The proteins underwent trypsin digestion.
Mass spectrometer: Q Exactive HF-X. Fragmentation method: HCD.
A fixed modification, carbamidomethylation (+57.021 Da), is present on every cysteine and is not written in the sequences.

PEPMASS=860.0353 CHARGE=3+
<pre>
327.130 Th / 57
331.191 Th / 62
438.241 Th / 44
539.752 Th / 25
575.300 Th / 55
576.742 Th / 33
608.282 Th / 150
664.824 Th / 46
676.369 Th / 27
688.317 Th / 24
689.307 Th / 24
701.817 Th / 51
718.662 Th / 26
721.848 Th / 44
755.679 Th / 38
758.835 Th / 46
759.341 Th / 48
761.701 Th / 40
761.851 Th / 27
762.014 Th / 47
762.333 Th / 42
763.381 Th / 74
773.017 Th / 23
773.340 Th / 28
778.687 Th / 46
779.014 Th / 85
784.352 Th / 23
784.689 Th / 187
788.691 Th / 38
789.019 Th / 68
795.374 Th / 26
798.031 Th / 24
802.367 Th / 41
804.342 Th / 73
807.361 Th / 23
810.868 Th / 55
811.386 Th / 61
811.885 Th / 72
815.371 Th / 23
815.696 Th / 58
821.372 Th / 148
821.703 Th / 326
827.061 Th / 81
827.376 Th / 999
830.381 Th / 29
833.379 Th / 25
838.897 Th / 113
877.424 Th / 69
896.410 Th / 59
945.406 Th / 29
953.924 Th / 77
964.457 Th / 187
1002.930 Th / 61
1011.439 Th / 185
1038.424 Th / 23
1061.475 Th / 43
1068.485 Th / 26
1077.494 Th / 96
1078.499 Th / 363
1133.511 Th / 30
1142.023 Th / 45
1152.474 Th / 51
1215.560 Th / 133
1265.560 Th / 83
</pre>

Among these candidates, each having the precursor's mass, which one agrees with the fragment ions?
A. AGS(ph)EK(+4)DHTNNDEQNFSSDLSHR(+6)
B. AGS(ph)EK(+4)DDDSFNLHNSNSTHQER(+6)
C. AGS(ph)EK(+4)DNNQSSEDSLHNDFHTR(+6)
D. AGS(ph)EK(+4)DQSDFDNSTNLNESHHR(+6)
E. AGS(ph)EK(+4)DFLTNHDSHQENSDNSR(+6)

The answer is B. Matches among the b and y ions: 4 for A, 18 for B, 5 for C, 4 for D and 4 for E.

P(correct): 99%
Interpreted peaks: 327.13 -> b4-H3PO4, 438.24 -> y3, 539.75 -> y9 2+, 575.30 -> y4, 576.74 -> b11-H3PO4 2+, 608.28 -> y10 2+, 664.82 -> y11 2+, 689.31 -> b7-H3PO4, 701.82 -> b13-H3PO4 2+, 721.85 -> y12 2+, 758.84 -> b14-H3PO4 2+, 759.34 -> b14-H3PO4 2+ M+1, 763.38 -> y6, 795.37 -> y13 2+, 827.38 -> parent-H3PO4 3+, 830.38 -> y14-NH3 2+, 838.90 -> y14 2+, 877.42 -> y7, 896.41 -> y15 2+, 945.41 -> y16-NH3 2+, 953.92 -> y16 2+, 964.46 -> y8, 1002.93 -> y17-NH3 2+, 1011.44 -> y17 2+, 1038.42 -> b10-H3PO4, 1061.48 -> y9-NH3, 1068.49 -> y18-H2O 2+, 1077.49 -> y18 2+, 1078.50 -> y9, 1133.51 -> y19-NH3 2+, 1142.02 -> y19 2+, 1152.47 -> b11-H3PO4, 1215.56 -> y10, 1265.56 -> b12-H3PO4